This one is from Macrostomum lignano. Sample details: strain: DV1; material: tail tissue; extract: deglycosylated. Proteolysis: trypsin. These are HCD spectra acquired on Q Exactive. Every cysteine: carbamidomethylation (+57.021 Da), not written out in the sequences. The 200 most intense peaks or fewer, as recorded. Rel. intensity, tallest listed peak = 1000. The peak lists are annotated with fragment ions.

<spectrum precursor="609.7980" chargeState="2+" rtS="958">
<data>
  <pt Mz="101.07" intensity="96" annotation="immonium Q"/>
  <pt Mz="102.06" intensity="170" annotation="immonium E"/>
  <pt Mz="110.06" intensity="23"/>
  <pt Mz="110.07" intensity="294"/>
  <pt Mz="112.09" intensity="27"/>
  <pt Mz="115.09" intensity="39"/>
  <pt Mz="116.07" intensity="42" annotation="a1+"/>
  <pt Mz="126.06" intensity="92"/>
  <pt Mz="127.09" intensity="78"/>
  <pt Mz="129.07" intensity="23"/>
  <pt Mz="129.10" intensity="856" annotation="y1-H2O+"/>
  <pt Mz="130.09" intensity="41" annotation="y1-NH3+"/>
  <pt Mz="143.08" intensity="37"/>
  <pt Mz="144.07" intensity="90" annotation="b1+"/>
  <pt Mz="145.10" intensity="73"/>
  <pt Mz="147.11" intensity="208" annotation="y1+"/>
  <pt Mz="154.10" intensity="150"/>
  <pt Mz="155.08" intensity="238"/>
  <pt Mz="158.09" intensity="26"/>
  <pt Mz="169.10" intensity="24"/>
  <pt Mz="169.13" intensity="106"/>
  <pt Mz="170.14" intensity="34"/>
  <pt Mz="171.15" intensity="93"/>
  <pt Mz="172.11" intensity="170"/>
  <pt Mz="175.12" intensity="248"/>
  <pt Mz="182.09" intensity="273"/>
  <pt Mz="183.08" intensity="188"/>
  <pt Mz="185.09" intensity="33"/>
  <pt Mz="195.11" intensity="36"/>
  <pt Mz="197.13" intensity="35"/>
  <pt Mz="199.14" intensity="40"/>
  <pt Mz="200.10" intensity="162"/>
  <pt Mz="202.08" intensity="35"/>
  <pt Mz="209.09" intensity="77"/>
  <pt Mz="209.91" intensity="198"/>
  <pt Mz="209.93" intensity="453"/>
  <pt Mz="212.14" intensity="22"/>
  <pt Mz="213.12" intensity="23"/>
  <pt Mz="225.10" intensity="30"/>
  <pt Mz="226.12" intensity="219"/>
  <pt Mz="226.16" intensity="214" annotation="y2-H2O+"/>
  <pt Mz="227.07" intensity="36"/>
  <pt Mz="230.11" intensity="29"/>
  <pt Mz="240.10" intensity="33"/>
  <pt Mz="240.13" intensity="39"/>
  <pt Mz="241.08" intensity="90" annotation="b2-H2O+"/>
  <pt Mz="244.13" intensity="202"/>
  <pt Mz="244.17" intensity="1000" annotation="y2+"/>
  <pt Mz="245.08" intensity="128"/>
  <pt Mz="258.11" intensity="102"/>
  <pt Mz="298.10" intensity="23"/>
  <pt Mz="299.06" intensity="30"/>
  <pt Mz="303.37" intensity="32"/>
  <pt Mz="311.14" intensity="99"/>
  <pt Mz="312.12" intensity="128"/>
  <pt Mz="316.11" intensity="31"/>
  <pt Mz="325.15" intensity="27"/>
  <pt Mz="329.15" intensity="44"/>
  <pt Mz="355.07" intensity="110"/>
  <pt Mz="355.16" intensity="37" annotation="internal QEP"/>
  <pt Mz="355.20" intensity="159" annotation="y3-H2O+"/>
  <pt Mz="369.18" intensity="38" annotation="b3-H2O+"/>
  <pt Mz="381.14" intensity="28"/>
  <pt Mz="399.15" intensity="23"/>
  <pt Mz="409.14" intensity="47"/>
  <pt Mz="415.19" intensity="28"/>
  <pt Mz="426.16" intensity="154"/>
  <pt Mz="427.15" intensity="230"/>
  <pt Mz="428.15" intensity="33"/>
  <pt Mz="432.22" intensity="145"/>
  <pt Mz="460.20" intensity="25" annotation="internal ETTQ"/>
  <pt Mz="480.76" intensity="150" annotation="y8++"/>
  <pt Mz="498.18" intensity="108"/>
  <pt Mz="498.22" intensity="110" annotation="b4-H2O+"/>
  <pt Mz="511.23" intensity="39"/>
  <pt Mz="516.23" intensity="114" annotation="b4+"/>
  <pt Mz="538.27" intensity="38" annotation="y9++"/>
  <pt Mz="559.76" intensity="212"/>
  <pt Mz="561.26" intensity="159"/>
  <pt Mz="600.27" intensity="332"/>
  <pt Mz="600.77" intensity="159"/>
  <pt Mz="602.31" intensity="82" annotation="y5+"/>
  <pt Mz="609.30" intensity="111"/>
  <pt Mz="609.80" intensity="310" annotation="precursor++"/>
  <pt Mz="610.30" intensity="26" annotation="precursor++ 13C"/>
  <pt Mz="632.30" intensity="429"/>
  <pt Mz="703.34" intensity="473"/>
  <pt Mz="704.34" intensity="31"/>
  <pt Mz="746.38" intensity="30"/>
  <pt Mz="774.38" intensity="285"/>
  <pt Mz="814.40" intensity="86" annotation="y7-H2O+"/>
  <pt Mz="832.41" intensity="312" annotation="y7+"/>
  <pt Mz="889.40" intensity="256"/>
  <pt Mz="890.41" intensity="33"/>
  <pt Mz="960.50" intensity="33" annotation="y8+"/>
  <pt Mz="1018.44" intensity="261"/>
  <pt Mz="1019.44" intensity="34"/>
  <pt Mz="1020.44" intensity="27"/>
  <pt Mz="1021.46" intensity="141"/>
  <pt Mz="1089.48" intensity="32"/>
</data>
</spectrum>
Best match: [Acetyl]-TDKETTQEPK, 99%
Modifications: acetylation on the N-terminus | Formula: C50H83N13O22 | Explained intensity: 34% | Cleavages seen: 7 of 9 | Precursor neutral mass: 1217.581 Da | Order not fixed by the main ion series: T6-E8